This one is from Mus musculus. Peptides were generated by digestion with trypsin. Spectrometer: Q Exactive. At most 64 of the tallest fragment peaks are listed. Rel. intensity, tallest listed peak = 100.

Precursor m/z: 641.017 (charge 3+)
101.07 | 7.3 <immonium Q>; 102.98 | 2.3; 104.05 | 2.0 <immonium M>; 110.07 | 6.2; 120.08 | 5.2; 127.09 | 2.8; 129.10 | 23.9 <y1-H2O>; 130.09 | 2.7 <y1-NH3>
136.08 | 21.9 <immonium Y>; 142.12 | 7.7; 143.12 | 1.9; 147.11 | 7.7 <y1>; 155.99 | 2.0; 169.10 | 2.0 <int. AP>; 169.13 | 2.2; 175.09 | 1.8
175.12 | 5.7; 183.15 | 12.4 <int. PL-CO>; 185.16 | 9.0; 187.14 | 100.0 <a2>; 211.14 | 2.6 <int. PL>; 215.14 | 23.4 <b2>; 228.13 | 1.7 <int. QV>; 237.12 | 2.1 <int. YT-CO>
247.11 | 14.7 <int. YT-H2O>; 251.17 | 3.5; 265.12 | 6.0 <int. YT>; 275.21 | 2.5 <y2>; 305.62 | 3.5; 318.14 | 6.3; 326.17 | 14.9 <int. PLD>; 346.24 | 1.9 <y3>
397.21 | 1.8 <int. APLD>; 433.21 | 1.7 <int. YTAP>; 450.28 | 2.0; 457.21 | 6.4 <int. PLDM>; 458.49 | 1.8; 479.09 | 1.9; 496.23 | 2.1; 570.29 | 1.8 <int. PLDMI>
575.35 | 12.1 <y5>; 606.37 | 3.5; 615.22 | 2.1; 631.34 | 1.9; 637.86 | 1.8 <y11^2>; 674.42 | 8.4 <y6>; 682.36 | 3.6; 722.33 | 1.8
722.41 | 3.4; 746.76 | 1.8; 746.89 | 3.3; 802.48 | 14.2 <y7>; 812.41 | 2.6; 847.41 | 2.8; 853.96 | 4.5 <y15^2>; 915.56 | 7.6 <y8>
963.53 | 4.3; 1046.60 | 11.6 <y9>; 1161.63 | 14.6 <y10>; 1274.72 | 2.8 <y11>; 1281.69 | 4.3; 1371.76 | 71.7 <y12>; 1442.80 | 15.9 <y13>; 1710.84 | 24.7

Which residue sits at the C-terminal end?
K, that is, lysine.

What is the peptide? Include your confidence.
TIYTAPLDMIQVTQAKK (0.99)